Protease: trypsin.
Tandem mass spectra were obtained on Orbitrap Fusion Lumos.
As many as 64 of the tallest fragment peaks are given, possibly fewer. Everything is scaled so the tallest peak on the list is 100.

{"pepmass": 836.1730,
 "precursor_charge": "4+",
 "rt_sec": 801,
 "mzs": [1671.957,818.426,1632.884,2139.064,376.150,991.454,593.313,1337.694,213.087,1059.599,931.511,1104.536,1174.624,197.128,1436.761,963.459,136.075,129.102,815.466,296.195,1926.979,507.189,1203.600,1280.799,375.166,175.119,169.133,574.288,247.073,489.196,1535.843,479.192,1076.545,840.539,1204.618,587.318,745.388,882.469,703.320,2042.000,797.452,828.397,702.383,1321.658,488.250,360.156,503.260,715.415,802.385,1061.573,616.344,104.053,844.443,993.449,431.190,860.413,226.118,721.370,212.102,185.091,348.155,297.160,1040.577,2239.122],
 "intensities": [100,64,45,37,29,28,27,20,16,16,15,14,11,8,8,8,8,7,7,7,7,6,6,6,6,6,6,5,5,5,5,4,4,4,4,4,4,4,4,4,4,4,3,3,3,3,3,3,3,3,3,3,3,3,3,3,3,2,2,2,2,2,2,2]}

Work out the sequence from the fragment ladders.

The precursor's neutral mass is 3340.663 Da, given m/z 836.1730 and charge 4+.

y series from the C-terminal end, starting value H2O + H+ (19.018):
y1 175.119: +156.101 = R
y 593.313: +418.194 = a gap, not read here
y 721.370: +128.057 = Q
y 818.426: +97.056 = P
y 931.511: +113.085 = L/I
y 1059.599: +128.088 = K
y 1174.624: +115.025 = D
y 1337.694: +163.070 = Y
y 1436.761: +99.067 = V
y 1535.843: +99.082 = V
y 1632.884: +97.041 = P
y 1926.979: +294.095 = a gap that may be F + M(+15.99), or M + Y (this step gives no order)
y 2042.000: +115.021 = D
y 2139.064: +97.064 = P
Between the last y ion and the whole peptide (MH+): 1202.61 = a gap, not read here

The b ladder begins at 1.007 (a proton) and is read from the N-terminus:
b2 247.073: +246.066 = a gap that may be D + M (this step gives no order)
b3 360.156: +113.083 = L/I
b4 489.196: +129.040 = E
b 828.397: +339.201 = a gap, not read here
b 991.454: +163.057 = Y
b 1104.536: +113.082 = L/I
b 1203.600: +99.064 = V

What the steps support is <gap 246.066>LE<gap 339.201>YLVPD<gap 294.095>PVVYDKLPQ<gap 418.194>R; they leave the rest open. Each L may be isoleucine.

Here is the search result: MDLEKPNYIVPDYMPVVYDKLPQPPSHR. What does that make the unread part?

- MD: calculated 246.067, observed 246.066
- KPN: calculated 339.191, observed 339.201
- YM: calculated 294.104, observed 294.095
- PPSH: calculated 418.196, observed 418.194
Total: 3340.662 Da calculated, 3340.663 Da from the precursor.

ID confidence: 0.99
Assigned peaks: 104.053 -> imm M, 136.075 -> imm Y, 169.133 -> int(VP-28), 175.119 -> y1, 185.091 -> int(PS), 197.128 -> int(VP), 212.102 -> int(PN), 213.087 -> int(PD), 226.118 -> int(PQ), 247.073 -> b2, 296.195 -> int(PVV), 297.160 -> y5^2, 360.156 -> b3, 375.166 -> int(PNY), 376.150 -> int(PDY), 488.250 -> int(PNYI), 489.196 -> b4, 503.260 -> int(KPNY), 507.189 -> int(PDYM), 574.288 -> int(PVVYD), 587.318 -> int(PNYIV), 593.313 -> y5, 702.383 -> int(PVVYDK), 721.370 -> y6, 818.426 -> y7, 828.397 -> b7, 882.469 -> y15^2, 931.511 -> y8, 963.459 -> a8, 991.454 -> b8, 1059.599 -> y9, 1076.545 -> a9, 1104.536 -> b9, 1174.624 -> y10, 1203.600 -> b10, 1337.694 -> y11, 1436.761 -> y12, 1535.843 -> y13, 1632.884 -> y14, 1926.979 -> y16, 2042.000 -> y17, 2139.064 -> y18